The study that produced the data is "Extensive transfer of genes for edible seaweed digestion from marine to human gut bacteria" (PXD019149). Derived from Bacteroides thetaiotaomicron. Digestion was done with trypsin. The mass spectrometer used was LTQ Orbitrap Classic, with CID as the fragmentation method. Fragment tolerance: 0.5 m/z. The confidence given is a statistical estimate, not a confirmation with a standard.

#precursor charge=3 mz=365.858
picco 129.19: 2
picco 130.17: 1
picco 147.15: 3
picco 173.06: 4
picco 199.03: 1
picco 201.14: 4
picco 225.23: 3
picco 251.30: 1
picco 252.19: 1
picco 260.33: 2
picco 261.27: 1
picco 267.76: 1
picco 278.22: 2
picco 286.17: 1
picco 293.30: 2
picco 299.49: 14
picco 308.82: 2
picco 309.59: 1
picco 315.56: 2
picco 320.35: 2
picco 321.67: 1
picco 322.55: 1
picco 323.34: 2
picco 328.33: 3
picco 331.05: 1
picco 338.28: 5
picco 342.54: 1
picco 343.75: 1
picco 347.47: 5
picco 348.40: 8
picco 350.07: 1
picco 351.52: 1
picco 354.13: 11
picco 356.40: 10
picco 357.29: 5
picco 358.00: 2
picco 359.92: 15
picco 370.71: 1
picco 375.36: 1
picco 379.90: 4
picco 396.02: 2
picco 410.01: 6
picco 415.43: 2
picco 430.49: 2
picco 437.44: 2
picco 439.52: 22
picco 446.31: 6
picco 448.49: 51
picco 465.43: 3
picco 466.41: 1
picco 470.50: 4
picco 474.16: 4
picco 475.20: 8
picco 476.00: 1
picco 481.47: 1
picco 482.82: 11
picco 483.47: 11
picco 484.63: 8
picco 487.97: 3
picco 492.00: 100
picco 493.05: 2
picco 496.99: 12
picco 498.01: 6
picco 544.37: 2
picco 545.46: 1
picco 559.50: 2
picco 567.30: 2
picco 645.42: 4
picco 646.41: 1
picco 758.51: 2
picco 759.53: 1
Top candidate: ISHLTEHMK
Confidence in the match: confident, 99%
Elemental formula: C47H78N14O14S | Monoisotopic mass: 1094.5543 Da | Share of listed intensity explained: 61% | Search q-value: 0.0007 | Taxon: Bacteroides thetaiotaomicron | Observed mass: 1094.552 Da | Order taken from the database: none
Annotation:
129.19: y1-H2O
147.15: y1
201.14: b2
278.22: y2
299.49: y7^3
338.28: b3
359.92: parent-H2O^3
379.90: y6^2
410.01: b7^2
415.43: y3
439.52: y7-H2O^2
448.49: y7^2
482.82: y8-H2O^2
492.00: y8^2
544.37: y4
645.42: y5
646.41: y5 M+1
758.51: y6
759.53: y6 M+1